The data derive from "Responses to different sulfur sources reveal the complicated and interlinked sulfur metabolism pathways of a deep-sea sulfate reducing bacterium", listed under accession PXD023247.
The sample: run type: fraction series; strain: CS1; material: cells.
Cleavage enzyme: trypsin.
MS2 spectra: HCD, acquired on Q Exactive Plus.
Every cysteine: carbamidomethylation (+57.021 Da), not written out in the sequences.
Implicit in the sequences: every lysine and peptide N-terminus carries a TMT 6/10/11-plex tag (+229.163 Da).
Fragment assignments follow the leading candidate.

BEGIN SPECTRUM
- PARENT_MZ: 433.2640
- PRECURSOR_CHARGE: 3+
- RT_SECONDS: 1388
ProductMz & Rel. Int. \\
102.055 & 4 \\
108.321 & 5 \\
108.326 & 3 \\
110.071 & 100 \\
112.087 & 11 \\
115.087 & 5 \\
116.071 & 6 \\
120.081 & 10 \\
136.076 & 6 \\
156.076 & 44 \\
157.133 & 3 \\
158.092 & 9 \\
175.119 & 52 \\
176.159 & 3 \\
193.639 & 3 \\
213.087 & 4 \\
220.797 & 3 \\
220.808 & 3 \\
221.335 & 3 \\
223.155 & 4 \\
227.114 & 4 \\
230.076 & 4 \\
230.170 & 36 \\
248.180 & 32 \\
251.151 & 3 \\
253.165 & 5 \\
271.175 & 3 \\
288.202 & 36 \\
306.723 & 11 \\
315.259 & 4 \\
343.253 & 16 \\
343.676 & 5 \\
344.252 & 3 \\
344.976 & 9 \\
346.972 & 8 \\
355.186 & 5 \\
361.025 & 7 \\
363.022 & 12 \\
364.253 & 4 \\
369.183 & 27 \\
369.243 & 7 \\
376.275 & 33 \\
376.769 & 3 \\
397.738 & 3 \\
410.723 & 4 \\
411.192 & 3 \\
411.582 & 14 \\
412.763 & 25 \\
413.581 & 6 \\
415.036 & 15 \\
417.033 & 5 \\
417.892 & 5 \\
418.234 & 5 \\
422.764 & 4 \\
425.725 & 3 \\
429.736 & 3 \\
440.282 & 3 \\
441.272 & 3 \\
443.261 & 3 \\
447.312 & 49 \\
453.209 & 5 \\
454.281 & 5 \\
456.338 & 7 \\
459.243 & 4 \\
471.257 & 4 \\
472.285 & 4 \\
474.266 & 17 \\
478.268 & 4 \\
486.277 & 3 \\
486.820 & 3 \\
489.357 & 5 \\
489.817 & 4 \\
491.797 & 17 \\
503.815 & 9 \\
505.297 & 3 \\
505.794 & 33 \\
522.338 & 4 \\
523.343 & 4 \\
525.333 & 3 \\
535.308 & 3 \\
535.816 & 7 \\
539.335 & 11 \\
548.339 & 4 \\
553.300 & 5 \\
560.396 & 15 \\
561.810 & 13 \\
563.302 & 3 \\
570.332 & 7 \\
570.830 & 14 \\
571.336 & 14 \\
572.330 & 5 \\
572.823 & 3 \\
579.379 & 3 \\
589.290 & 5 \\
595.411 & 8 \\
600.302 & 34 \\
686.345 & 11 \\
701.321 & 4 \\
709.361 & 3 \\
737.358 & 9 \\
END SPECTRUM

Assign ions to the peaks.
175.119,y1 +R
288.202,y2 +I
474.266,y4 +GE
589.290,y5 +D
686.345,y6 +P
343.676,y6²⁺
478.268,y8²⁺ +IR
343.253,b1 +I
456.338,b2 +I
306.723,b3²⁺ +R
412.763,b5²⁺ +PD
441.272,b6²⁺ +G
505.794,b7²⁺ +E
158.092,y1-NH3
271.175,y2-NH3
595.411,b3-NH3
315.259,a1
102.055,imm E
112.087,imm R-NH3
230.170,intact tag

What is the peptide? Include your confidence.
IIRPDGEIR (almost certain)

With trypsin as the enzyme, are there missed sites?
None.

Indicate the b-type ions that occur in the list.
b1, b2, b3, b5, b6 and b7.

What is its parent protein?
Sensory/regulatory protein RpfC (DQK91_15265, A0A6P1ZDP1), residues 1082 to 1090 (other genes whose proteins hold it: 1).

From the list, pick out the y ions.
y1, y2, y4, y5, y6 and y8.